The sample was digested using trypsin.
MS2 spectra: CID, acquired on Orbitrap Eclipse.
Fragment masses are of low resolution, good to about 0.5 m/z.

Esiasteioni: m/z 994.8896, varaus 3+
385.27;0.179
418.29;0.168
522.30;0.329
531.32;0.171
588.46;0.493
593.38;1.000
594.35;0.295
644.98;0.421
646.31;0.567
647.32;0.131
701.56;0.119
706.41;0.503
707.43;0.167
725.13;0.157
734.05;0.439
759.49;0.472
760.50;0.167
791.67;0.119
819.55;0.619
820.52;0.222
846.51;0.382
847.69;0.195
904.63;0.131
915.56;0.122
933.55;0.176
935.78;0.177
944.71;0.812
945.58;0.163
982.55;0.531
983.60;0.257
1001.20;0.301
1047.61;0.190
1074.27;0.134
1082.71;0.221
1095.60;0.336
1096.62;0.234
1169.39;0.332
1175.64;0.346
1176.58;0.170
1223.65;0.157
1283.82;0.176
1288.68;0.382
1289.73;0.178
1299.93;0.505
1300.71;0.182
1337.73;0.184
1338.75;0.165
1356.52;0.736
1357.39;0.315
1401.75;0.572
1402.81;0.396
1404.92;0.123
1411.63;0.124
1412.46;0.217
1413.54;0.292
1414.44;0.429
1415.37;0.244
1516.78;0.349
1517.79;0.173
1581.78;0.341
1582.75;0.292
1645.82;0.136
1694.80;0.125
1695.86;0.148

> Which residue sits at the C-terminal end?
R, that is, arginine.

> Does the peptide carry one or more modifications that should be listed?
Yes, it is modified: a TMTpro tag on the N-terminus.

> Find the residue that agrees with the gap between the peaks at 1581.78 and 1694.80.
Observed difference: 113.02. Matching residue: leucine or isoleucine (L/I). Residue mass: 113.08.

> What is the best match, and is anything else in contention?
  (+304.21)-LLDLSSNQLIDENQLYLIAHLPR (99%)

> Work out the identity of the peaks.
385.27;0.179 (y3)
418.29;0.168 (b1)
522.30;0.329 (y4)
531.32;0.171 (b2)
588.46;0.493 (b8^2+)
593.38;1.000 (y5)
594.35;0.295 (y5 iso1)
644.98;0.421 (b9^2+)
646.31;0.567 (b3 or y16^3+)
647.32;0.131 (none)
701.56;0.119 (b10^2+)
706.41;0.503 (y6)
707.43;0.167 (y6 iso1)
725.13;0.157 (none)
734.05;0.439 (y12^2+)
759.49;0.472 (b4)
760.50;0.167 (b4 iso1)
791.67;0.119 (y13^2+)
819.55;0.619 (y7)
820.52;0.222 (y7 iso1)
846.51;0.382 (b5)
847.69;0.195 (b5 iso1)
904.63;0.131 (y15^2+)
915.56;0.122 (b6-H2O)
933.55;0.176 (b6)
935.78;0.177 (none)
944.71;0.812 (b14^2+)
945.58;0.163 (none)
982.55;0.531 (y8)
983.60;0.257 (y8 iso1)
1001.20;0.301 (b15^2+)
1047.61;0.190 (b7)
1074.27;0.134 (none)
1082.71;0.221 (b16^2+)
1095.60;0.336 (y9)
1096.62;0.234 (y9 iso1)
1169.39;0.332 (y20^2+)
1175.64;0.346 (b8)
1176.58;0.170 (b8 iso1)
1223.65;0.157 (y10)
1283.82;0.176 (none)
1288.68;0.382 (b9)
1289.73;0.178 (b9 iso1)
1299.93;0.505 (b20^2+)
1300.71;0.182 (none)
1337.73;0.184 (y11)
1338.75;0.165 (y11 iso1)
1356.52;0.736 (b21^2+)
1357.39;0.315 (none)
1401.75;0.572 (b10)
1402.81;0.396 (b10 iso1)
1404.92;0.123 (b22^2+)
1411.63;0.124 (none)
1412.46;0.217 (none)
1413.54;0.292 (none)
1414.44;0.429 (none)
1415.37;0.244 (none)
1516.78;0.349 (b11)
1517.79;0.173 (b11 iso1)
1581.78;0.341 (y13)
1582.75;0.292 (y13 iso1)
1645.82;0.136 (b12)
1694.80;0.125 (y14)
1695.86;0.148 (y14 iso1)

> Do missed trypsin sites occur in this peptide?
The peptide contains none.